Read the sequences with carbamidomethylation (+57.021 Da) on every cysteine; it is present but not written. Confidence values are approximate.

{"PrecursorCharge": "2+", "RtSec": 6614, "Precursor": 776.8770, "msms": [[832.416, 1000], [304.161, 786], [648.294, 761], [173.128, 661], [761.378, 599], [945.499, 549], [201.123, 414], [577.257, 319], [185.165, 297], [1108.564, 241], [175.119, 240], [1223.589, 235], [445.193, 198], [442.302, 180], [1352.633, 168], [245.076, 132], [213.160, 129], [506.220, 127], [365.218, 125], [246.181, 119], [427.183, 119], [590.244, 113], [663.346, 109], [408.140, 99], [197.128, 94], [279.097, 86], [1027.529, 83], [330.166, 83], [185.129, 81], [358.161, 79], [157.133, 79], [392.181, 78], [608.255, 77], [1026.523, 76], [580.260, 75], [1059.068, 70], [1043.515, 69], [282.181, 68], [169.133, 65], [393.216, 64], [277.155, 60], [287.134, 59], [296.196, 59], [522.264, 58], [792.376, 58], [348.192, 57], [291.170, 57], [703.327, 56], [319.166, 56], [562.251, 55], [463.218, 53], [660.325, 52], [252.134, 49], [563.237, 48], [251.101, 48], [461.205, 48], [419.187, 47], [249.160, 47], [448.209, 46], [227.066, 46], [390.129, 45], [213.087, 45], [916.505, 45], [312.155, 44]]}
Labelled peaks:
m/z 832.42: y8
m/z 304.16: y2
m/z 648.29: y6
m/z 173.13: a2
m/z 761.38: y7
m/z 945.50: y9
m/z 201.12: b2
m/z 577.26: y5
m/z 1108.56: y10
m/z 175.12: y1
m/z 1223.59: y11
m/z 445.19: b4
m/z 1352.63: y12
m/z 245.08: internal ED
m/z 506.22: y4
m/z 427.18: b4-H2O
m/z 590.24: b5-H2O
m/z 408.14: internal EDY
m/z 279.10: internal DY
m/z 330.17: b3
m/z 185.13: internal LA
m/z 358.16: internal LED
m/z 157.13: internal LA-CO
m/z 392.18: internal DYL
m/z 608.26: b5
m/z 580.26: a5
m/z 277.16: internal YL
m/z 287.13: y2-NH3
m/z 792.38: b7
m/z 348.19: internal YLA
m/z 703.33: b6-H2O
m/z 463.22: internal DYLA
m/z 251.10: internal DY-CO
m/z 419.19: y3
m/z 249.16: internal YL-CO
m/z 227.07: internal ED-H2O
m/z 390.13: internal EDY-H2O
m/z 312.16: b3-H2O
Likeliest peptide: SLEDYLAIAASDER
Confidence: high, 99%
Modifications: none
Theoretical neutral mass: 1551.7417 Da
Backbone bonds with an ion: 12 of 13
Residues whose order the peaks leave open: S1-L2

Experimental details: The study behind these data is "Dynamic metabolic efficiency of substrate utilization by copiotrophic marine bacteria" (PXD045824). Organisms in this study: Alteromonas macleodii and Ruegeria pomeroyi DSS-3. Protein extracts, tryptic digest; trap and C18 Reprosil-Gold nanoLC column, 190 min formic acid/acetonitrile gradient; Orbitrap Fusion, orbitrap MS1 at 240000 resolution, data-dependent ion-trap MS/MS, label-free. Sample conditions: strain: DSS-3; material: cells; medium: glucose + acetate. Protease used: trypsin. Data were collected on Orbitrap Fusion.